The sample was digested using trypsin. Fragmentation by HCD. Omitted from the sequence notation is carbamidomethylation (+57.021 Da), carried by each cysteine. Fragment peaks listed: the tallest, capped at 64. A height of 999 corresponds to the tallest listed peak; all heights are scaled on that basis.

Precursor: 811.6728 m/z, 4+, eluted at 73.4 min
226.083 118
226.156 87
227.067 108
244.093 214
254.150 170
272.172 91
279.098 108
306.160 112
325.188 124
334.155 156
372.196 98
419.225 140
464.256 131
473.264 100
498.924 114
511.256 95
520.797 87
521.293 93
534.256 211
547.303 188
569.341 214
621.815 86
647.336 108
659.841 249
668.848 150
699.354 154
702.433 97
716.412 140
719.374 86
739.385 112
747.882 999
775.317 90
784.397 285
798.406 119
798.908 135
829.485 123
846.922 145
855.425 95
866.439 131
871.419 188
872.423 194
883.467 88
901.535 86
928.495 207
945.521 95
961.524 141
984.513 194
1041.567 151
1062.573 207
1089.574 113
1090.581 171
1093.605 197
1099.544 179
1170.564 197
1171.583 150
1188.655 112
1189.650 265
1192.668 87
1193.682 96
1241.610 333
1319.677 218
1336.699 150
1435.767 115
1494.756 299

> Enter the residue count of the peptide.
31 residues in total.

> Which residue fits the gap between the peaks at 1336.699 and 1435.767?
Gap 99.068: valine (V), residue mass 99.068.

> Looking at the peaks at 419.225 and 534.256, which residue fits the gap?
Taking the difference yields 115.031, in agreement with aspartate (D), residue mass 115.027.

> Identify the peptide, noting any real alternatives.
1) QDPLVAHLALYDVVNTPGVAADLSHIDSNAK - 0.99

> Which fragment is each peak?
747.88 -> y15++; 1241.61 -> y12; 1494.76 -> y15; 784.40 -> y7; 659.84 -> b12-H2O++; 1319.68 -> b12-NH3; 244.09 -> b2; 534.26 -> y5; 928.50 -> b9-NH3; 1170.56 -> y11; 984.51 -> y9; 872.42 -> y8 iso1; 871.42 -> y8; 1099.54 -> y10; 254.15 -> internal-PGV; 699.35 -> y14++; 1041.57 -> b10-NH3; 668.85 -> b12++; 1336.70 -> b12; 846.92 -> y17-NH3++; 419.23 -> y4; 798.91 -> y16++ iso1; 866.44 -> b25+++; 464.26 -> b9-H2O++; 325.19 -> internal-PGVA; 798.41 -> y16++; 226.08 -> b2-H2O; 1435.77 -> b13; 498.92 -> y15+++; 227.07 -> b2-NH3; 647.34 -> y6; 279.10 -> internal-YD; 473.26 -> b9++; 372.20 -> b7-H2O++; 855.43 -> y17++; 945.52 -> b9; 521.29 -> b10-NH3++; 520.80 -> b10-H2O++

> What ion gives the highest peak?
Identity of m/z 747.882: y15++ - the last 15 residues (PGVAADLSHIDSNAK), charge 2+.